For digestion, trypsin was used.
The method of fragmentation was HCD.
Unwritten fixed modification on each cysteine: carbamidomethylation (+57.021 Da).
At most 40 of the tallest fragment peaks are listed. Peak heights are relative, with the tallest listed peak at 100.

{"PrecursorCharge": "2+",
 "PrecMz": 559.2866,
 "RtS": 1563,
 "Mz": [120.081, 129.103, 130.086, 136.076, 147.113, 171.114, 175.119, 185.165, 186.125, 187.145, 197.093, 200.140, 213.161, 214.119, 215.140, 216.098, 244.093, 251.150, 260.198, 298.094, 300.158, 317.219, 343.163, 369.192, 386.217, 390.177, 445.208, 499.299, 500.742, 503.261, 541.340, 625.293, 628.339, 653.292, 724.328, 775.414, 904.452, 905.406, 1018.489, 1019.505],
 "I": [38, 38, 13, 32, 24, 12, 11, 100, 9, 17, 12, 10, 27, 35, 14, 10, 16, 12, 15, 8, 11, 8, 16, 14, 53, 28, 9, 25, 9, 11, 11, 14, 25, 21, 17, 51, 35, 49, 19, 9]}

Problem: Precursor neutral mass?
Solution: The calculation (m/z − 1.00728) × 2 returns 1116.559 Da.

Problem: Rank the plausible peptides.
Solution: {"VNEFEIPGGR": "99%"}

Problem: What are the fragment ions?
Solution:
m/z 120.081: imm(F)
m/z 175.119: y1
m/z 186.125: a2
m/z 197.093: b2-NH3
m/z 214.119: b2
m/z 343.163: b3
m/z 369.192: y4-NH3
m/z 386.217: y4
m/z 499.299: y5
m/z 500.742: y9-H2O++
m/z 628.339: y6
m/z 775.414: y7
m/z 904.452: y8
m/z 1018.489: y9

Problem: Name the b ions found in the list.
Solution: b2 and b3.

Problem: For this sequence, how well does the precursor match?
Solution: Computed m/z 559.2855, giving +2.0 ppm error.

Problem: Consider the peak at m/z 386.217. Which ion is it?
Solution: The ion at m/z 386.217 is y4, corresponding to the last 4 residues (PGGR), charge 1+.